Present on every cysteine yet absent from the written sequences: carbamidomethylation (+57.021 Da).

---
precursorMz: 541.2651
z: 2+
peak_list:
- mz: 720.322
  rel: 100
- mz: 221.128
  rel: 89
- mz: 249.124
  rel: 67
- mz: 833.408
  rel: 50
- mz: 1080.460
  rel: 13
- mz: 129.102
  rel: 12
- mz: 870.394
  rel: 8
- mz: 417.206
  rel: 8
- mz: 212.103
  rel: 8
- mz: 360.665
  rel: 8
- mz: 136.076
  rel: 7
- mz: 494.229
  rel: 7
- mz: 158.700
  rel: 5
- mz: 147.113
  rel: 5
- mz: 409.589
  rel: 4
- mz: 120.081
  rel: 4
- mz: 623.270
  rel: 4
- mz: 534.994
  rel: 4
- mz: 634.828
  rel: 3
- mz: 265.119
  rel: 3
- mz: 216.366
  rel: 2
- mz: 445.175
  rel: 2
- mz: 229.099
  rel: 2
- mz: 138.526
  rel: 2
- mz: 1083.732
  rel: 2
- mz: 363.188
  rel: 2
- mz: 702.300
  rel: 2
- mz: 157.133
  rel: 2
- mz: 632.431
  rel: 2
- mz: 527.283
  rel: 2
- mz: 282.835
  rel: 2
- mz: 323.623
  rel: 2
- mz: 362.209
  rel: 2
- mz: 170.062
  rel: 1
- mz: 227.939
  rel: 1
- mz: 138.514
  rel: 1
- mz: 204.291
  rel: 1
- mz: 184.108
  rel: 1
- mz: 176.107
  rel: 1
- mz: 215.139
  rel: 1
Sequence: TFLPEMSEK (prob. 99%)
Formula: C48H76N10O16S; Calculated monoisotopic mass: 1080.5161 Da; Intensity explained: 81%; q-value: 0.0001; Protein's organism: Homo sapiens
Explained peaks: {"imm. F": 120.08, "y1-H2O": 129.10, "y1": 147.11, "a2": 221.13, "b2": 249.12, "y6²⁺": 360.67, "b3": 362.21, "y3": 363.19, "y7²⁺": 417.21, "PEMS internal": 445.18, "y4": 494.23, "y5": 623.27, "y6": 720.32, "y7": 833.41}

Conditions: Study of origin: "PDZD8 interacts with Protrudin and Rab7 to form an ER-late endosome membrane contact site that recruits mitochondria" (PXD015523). Organism: Homo sapiens. Recorded for this sample: strain: HCT116; material: cells; treatment: DSP crosslinking; extract: immunoprecipitation, on-bead tryptic digest. enzyme=trypsin. The experiment used Q Exactive Plus as its mass spectrometer. These are deconvoluted peaks, so an ion of higher charge, the precursor included, can appear at its 1+ m/z.